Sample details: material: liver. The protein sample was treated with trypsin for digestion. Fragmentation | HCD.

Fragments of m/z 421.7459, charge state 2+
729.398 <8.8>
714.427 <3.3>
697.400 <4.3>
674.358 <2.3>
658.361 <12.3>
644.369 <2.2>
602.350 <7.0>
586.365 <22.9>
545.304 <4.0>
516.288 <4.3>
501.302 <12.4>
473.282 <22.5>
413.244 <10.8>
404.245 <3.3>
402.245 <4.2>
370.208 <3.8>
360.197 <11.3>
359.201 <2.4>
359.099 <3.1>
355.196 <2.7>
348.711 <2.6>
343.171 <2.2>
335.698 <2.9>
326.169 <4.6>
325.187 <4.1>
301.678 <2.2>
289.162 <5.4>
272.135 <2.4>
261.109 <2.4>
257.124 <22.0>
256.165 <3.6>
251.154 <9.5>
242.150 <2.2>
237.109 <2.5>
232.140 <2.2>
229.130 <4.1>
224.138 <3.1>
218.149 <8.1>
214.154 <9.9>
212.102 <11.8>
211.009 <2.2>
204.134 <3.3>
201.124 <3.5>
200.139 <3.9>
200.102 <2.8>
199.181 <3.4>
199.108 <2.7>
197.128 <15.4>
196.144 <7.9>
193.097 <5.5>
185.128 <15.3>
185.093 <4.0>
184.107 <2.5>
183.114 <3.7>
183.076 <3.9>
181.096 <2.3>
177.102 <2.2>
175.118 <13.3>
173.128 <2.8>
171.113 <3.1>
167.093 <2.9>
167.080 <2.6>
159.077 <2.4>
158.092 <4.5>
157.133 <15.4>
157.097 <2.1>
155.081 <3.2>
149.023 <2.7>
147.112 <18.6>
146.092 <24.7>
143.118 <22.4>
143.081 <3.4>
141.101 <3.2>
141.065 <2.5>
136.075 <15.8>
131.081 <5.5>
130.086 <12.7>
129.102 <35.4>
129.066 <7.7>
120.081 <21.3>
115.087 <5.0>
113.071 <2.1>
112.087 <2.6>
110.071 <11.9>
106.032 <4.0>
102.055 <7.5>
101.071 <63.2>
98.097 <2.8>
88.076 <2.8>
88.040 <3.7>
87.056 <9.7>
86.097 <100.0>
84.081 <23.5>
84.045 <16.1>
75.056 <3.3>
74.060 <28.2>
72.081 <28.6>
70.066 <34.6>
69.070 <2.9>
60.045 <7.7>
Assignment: [Carbamidomethyl]-AQILAGGR (90%)
Precursor mass error: +0.3 ppm
Intensity explained: 34%
Precursor neutral mass: 841.477 Da
Peak labels:
mz,ion
84.05,Q-NH3 immonium
86.10,L/I immonium
101.07,a1
112.09,R-NH3 immonium
129.07,b1
158.09,y1-NH3
175.12,y1
229.13,a2
232.14,y2
242.15,internal-LAG
257.12,b2
272.14,y3-NH3
289.16,y3
343.17,y4-NH3
360.20,y4
370.21,b3
473.28,y5
586.37,y6
697.40,y7-NH3
714.43,y7